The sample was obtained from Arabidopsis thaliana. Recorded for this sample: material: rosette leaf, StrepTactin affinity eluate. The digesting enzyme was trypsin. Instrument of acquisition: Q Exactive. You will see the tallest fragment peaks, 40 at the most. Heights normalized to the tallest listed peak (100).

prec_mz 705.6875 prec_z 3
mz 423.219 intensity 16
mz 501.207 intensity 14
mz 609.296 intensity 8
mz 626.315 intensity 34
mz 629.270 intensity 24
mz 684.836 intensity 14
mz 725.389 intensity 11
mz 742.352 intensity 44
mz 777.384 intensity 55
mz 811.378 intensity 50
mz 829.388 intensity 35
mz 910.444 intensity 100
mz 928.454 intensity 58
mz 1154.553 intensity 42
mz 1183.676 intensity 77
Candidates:
  AYHEQLSVPEITNAVFEPA	90%
Formula: C96H143N23O31
Mass error: +4.1 ppm
Intensity explained: 81%
Backbone bonds with an ion: 8 of 18
Cleavage: one end was not made by the enzyme
Residues whose order the peaks leave open: A1-E4, P9-E10, I11-T12, N13-A14, V15-A19
Ions assigned: 501.21 -> b4 | 629.27 -> b5 | 742.35 -> b6 | 829.39 -> b7 | 928.45 -> b8 | 1154.55 -> b10 | 684.84 -> b12^2 | 777.38 -> b14^2 | 811.38 -> b7-H2O | 910.44 -> b8-H2O | 626.32 -> internal PEITNA